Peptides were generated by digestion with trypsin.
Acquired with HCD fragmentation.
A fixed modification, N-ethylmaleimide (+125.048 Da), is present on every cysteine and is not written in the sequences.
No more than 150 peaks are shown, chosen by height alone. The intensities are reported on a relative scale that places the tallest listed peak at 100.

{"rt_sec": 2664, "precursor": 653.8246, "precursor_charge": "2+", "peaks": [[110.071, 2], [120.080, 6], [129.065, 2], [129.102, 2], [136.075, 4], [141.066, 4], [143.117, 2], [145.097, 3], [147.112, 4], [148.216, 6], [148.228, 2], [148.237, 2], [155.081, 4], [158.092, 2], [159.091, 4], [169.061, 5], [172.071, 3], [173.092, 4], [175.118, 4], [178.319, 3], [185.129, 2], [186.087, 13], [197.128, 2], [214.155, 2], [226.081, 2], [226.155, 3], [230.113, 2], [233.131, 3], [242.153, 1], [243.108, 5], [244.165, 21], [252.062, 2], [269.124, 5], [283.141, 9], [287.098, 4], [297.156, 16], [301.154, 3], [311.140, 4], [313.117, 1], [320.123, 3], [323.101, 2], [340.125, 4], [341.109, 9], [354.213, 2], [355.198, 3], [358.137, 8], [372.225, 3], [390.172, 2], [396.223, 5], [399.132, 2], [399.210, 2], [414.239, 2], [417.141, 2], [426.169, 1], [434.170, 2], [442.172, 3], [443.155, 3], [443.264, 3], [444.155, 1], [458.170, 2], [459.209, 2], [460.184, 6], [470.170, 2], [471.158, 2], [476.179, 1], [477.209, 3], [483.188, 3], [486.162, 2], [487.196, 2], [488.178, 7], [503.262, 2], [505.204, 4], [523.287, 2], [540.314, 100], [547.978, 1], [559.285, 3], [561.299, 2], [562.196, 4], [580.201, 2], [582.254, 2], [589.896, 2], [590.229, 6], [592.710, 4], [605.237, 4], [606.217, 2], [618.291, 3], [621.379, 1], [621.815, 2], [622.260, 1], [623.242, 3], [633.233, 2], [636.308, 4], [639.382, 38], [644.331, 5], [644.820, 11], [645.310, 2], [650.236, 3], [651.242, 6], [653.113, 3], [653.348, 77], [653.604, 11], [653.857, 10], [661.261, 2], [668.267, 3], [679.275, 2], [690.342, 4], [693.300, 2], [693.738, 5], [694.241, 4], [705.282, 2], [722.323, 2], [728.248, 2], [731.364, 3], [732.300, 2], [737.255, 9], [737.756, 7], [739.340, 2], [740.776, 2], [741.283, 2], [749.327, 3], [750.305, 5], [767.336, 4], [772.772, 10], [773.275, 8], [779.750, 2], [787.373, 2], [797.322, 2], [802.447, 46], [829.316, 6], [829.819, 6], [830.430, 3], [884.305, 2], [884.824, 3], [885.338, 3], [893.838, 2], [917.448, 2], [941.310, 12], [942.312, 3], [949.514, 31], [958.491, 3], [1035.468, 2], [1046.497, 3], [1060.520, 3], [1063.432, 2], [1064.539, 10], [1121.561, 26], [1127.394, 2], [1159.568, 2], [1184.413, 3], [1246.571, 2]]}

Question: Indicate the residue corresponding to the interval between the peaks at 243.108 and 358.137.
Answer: Observed 115.029, residue mass 115.027, matched to aspartate (D).

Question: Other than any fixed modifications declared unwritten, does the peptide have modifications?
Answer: None to report.

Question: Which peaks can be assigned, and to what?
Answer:
  120.080 immonium F
  129.102 y(1)-H2O
  136.075 immonium Y
  147.112 y(1)
  158.092 a(2)
  169.061 b(2)-NH3
  172.071 int. NG
  186.087 b(2)
  197.128 int. VP
  226.081 b(3)-NH3
  226.155 y(2)-H2O
  243.108 b(3)
  244.165 y(2)
  283.141 int. FY-CO
  287.098 int. NGD
  297.156 int. PAQ
  311.140 int. FY
  320.123 int. GDF
  340.125 b(4)-H2O
  341.109 b(4)-NH3
  354.213 y(3)-H2O
  355.198 y(3)-NH3
  358.137 b(4)
  372.225 y(3)
  396.223 int. VPAQ
  426.169 int. DFY
  443.264 y(4)
  477.209 a(5)
  483.188 int. GDFY
  487.196 b(5)-H2O
  488.178 b(5)-NH3
  505.204 b(5)
  523.287 y(5)-NH3
  540.314 y(5)
  639.382 y(6)
  644.820 parent-H2O++
  645.310 parent-NH3++
  651.242 b(6)-NH3
  668.267 b(6)
  739.340 a(7)
  749.327 b(7)-H2O
  750.305 b(7)-NH3
  767.336 b(7)
  802.447 y(7)
  949.514 y(8)
  1064.539 y(9)
  1121.561 y(10)

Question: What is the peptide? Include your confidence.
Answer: {"ANGDFYVPAQPK": "very high"}

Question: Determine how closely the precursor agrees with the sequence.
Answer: Error in ppm: -0.5 (calculated m/z 653.8250).

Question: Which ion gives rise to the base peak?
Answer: Assignment for m/z 540.314: y(5), i.e. the last 5 residues (PAQPK), charge 1+.

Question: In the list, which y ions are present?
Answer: y1, y2, y3, y4, y5, y6, y7, y8, y9 and y10.

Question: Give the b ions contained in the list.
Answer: b2, b3, b4, b5, b6 and b7.